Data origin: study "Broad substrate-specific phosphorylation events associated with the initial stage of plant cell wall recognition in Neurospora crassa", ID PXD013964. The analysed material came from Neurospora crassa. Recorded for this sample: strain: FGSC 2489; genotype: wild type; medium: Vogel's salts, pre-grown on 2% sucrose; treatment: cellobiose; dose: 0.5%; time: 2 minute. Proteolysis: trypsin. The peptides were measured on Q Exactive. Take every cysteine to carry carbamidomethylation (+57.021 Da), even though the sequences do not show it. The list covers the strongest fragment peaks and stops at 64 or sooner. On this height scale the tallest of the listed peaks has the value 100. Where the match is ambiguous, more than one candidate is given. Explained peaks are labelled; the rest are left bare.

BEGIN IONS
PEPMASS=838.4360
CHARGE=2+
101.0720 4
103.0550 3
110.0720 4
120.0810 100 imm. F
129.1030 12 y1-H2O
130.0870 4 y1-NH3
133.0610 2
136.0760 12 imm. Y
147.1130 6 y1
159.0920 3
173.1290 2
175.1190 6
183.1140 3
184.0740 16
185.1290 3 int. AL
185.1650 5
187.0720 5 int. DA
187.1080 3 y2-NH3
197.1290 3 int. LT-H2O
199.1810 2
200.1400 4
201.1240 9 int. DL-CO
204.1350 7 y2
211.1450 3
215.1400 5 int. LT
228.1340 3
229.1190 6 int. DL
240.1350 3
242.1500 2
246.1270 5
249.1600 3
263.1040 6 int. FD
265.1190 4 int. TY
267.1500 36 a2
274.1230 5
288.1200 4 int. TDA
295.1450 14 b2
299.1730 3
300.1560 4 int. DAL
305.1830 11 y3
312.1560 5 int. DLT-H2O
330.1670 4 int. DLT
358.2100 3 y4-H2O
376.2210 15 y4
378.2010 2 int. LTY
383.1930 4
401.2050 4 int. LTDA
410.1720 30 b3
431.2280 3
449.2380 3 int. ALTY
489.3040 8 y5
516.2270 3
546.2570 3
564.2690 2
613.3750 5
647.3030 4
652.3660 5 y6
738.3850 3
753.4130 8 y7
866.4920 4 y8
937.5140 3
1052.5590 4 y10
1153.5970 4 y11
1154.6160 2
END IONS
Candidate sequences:
1. FFDLTDALTYIATGK: very high
Modified residues: none
Calculated monoisotopic mass: 1674.8505 Da
Precursor mass error: +4.1 ppm
Bond coverage: 12 of 14
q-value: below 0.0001
Neutral mass: 1674.857 Da